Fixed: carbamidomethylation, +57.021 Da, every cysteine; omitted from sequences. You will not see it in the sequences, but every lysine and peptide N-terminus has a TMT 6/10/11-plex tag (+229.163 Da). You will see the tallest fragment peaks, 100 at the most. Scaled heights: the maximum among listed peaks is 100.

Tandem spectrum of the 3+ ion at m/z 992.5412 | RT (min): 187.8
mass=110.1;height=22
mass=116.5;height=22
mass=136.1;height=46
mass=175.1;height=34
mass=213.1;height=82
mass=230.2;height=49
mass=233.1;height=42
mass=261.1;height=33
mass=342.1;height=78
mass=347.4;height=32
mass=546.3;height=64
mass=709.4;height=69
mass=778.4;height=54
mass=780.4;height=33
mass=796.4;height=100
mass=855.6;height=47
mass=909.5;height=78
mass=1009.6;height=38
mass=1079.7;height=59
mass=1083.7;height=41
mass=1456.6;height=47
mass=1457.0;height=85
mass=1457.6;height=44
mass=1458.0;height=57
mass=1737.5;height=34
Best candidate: SGTAYSLVAPDEVPYLLDLHLFLGR
Estimated confidence: 90%
PTMs: only the fixed ones
Formula: C136[13C]4H216N31[15N]O39
Monoisotopic mass: 2974.6007 Da
Intensity explained: 56%
Backbone bonds with an ion: 10 of 24
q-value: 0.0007
Source protein: ATP-dependent RNA helicase DDX54 (Ddx54, Q8K4L0)
Position in protein: 434-458
Protein's organism: Mus musculus
Neutral mass: 2974.602 Da
Order not fixed by the main ion series: S1-A4, V8-A9, P10-V13, P14-L16, L17-D18, L19-L23
Ions assigned:
imm H 110.1
y2²⁺ 116.5
imm Y 136.1
y1 175.1
b4 546.3
b5 709.4
y13²⁺ or b6-H2O 778.4
b6 796.4
y7 855.6
b7 909.5
b9 1079.7
y9 1083.7
y12 1457.0

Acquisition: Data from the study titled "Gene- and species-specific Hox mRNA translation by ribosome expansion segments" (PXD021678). organism=Mus musculus. Experimental condition: strain: FVB; material: embryo lysate; time: embryonic day 11.5; extract: 4xS1m aptamer RNA pulldown, RNase A eluate. The digesting enzyme was trypsin. Fragment spectra were generated by HCD and measured on LTQ Orbitrap Elite. MS2 resolution: low (0.5 m/z tolerance).